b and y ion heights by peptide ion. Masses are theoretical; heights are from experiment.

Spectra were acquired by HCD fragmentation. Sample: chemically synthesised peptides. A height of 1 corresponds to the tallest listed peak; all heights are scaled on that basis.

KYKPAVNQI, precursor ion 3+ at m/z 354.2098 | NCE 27
687.419;0.73 = b6+
588.350;0.41 = b5+
465.264;1.00 = b8++
420.261;0.42 = b3+
401.235;0.78 = b7++
344.213;0.27 = b6++
292.166;0.65 = b2+
132.102;0.99 = y1+

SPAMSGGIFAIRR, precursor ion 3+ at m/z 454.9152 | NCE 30
976.569;0.01 = y9+
889.537;0.01 = y8+
662.410;0.02 = y5+
638.353;0.09 = y12++
594.813;0.02 = b12++
589.827;1.00 = y11++
554.308;0.68 = y10++
515.341;0.01 = y4+
488.788;0.50 = y9++
474.202;0.01 = b5+
445.272;0.10 = y8++
416.761;0.01 = y7++
388.250;0.01 = y6++
387.170;0.01 = b4+
331.708;0.02 = y5++
331.220;0.01 = y2+
256.129;0.12 = b3+
185.092;0.15 = b2+
175.119;0.12 = y1+

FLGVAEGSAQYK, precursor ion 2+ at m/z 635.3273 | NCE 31
1009.495;0.98 = y10+
952.473;0.15 = y9+
853.405;1.00 = y8+
832.420;0.07 = b9+
782.368;0.43 = y7+
653.325;0.51 = y6+
596.304;0.12 = y5+
509.272;0.14 = y4+
488.287;0.06 = b5+
438.235;0.09 = y3+
417.250;0.07 = b4+
327.166;0.07 = y6++
318.181;0.78 = b3+
310.176;0.13 = y2+
261.160;0.72 = b2+
147.113;0.32 = y1+

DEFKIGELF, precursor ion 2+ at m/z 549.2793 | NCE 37
932.472;0.02 = b8+
853.482;0.14 = y7+
819.388;0.15 = b7+
706.413;0.14 = y6+
690.346;0.08 = b6+
633.324;0.14 = b5+
578.318;0.03 = y5+
520.240;0.05 = b4+
392.145;0.10 = b3+
279.170;0.20 = y2+
245.077;0.45 = b2+
166.086;1.00 = y1+

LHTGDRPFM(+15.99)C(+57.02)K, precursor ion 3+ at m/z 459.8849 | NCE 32
1127.497;0.01 = y9+
1026.450;0.04 = y8+
854.401;0.01 = y6+
698.300;0.11 = y5+
632.782;0.11 = y10++
616.271;0.03 = b10++
564.252;1.00 = y9++
524.246;0.03 = b5+
513.728;0.23 = y8++
485.218;0.01 = y7++
462.738;0.01 = b8++
427.704;0.12 = y6++
352.198;0.05 = b3+
349.654;0.03 = y5++
307.143;0.21 = y2+
251.150;0.98 = b2+
147.113;0.13 = y1+

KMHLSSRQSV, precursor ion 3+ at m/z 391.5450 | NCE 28
913.485;0.02 = y8+
776.426;0.26 = y7+
663.342;1.00 = y6+
576.310;0.49 = y5+
528.274;0.10 = b9++
522.766;0.20 = y9++
510.286;0.03 = b4+
489.278;0.06 = y4+
484.758;0.04 = b8++
457.246;0.13 = y8++
420.729;0.03 = b7++
397.202;0.36 = b3+
388.717;0.01 = y7++
333.177;0.01 = y3+
332.175;0.02 = y6++
299.163;0.03 = b5++
260.143;0.03 = b2+
255.646;0.01 = b4++
205.118;0.06 = y2+
199.104;0.04 = b3++
118.086;0.12 = y1+

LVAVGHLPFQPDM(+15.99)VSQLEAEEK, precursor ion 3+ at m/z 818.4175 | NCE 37
1062.609;0.28 = b10+
1032.521;0.28 = y9+
933.452;0.74 = y8+
846.420;0.19 = y7+
718.362;0.48 = y6+
690.430;1.00 = b7+
605.278;0.38 = y5+
577.346;0.83 = b6+
476.235;0.51 = y4+
284.197;0.31 = b3+
276.155;0.28 = y2+
213.160;0.78 = b2+
147.113;0.64 = y1+